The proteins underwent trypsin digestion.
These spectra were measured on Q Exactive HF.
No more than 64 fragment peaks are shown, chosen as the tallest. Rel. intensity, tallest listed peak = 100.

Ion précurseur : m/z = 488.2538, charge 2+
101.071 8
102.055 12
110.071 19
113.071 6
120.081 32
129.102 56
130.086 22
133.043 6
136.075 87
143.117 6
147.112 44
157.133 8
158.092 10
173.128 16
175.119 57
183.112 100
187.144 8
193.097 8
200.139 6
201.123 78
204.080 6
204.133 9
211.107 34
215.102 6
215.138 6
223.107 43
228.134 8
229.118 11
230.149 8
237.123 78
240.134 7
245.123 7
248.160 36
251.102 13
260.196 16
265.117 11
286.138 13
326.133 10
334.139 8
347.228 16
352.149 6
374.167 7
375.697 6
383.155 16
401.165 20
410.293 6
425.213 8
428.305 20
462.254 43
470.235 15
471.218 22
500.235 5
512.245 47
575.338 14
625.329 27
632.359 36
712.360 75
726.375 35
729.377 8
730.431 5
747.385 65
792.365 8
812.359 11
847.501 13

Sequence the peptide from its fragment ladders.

The precursor ion (m/z 488.2538, charge 2+) has a neutral mass of 974.493 Da.

y ions read from the C-terminal end; the starting point is water plus a proton (19.018):
y1 147.112: +128.094 = K
y2 248.160: +101.048 = T
y3 347.228: +99.068 = V
y4 462.254: +115.026 = D
y5 575.338: +113.084 = L/I
y6 632.359: +57.021 = G
y7 747.385: +115.026 = D
Delta (MH+ - last y): 228.12 = possibly D + L/I, or E + V (order not shown)

The b-ion series, read from the N-terminus, with a start of 1.007 (one proton):
b2 229.118: +228.111 = possibly D + L/I, or E + V, or M + P (order not shown)
b4 401.165: +172.047 = possibly D + G (order not shown)

Partial sequence: <228.111>DGLDVTK. L is written for L/I.

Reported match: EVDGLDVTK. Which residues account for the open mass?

The gap of 228.111 is EV, calculated 228.111.
Peptide mass: 974.492 Da (calculated).

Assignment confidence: 99%
Identified fragments: 201.123 = a2, 747.385 = y7, 129.102 = y1-H2O, 147.112 = y1, 462.254 = y4, 632.359 = y6, 248.160 = y2, 211.107 = b2-H2O, 130.086 = y1-NH3, 401.165 = b4, 383.155 = b4-H2O, 347.228 = y3, 575.338 = y5, 286.138 = internal DGL, 102.055 = a1, 229.118 = b2, 326.133 = b3-H2O, 230.149 = y2-H2O, 729.377 = y7-H2O